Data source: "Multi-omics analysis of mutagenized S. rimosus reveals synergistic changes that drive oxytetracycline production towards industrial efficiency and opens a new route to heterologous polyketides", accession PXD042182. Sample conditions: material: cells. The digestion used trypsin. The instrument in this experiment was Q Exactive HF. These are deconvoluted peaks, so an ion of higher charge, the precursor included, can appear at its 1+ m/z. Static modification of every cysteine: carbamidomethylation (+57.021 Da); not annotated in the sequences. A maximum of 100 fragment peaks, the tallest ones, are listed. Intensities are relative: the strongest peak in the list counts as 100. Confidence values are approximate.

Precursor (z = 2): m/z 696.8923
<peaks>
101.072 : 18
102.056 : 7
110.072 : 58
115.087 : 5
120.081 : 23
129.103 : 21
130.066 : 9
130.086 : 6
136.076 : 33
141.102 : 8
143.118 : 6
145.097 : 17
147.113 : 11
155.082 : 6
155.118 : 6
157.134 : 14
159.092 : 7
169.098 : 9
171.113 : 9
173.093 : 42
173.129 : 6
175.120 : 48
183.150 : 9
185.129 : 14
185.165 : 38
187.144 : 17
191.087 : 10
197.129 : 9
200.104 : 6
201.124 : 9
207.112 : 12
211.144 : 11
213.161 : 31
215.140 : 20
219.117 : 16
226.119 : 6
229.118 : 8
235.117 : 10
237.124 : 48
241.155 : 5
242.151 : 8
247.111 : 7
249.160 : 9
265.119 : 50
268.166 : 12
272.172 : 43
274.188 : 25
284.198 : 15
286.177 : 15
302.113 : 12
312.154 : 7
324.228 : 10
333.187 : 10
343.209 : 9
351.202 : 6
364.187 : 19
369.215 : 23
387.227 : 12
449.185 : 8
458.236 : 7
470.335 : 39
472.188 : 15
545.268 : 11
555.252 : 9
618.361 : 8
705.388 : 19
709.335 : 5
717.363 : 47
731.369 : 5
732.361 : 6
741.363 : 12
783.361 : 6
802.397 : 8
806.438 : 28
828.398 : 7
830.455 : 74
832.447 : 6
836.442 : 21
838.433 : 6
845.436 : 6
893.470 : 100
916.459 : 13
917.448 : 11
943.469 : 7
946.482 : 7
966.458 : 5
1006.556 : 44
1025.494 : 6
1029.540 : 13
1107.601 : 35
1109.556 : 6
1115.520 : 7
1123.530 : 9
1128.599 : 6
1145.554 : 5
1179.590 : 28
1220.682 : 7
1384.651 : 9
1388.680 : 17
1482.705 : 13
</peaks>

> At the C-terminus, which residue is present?
Arginine [R].

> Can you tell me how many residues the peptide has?
14 residues in total.

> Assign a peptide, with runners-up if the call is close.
{"TALTLSTSSAATLR": 0.90}

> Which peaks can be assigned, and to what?
175.120 is y1, 618.361 is y6, 705.388 is y7, 806.438 is y8, 893.470 is y9, 1006.556 is y10, 1107.601 is y11, 1220.682 is y12, 173.093 is b2, 286.177 is b3, 387.227 is b4, 155.082 is b2-H2O, 268.166 is b3-H2O, 369.215 is b4-H2O, 145.097 is a2

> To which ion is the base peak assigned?
That peak, m/z 893.470, is y9: the last 9 residues (STSSAATLR), charge 1+.

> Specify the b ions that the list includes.
b2, b3 and b4.

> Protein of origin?
Probable cytosol aminopeptidase (pepA, A0ABY3Z7W7), residues 2 to 15.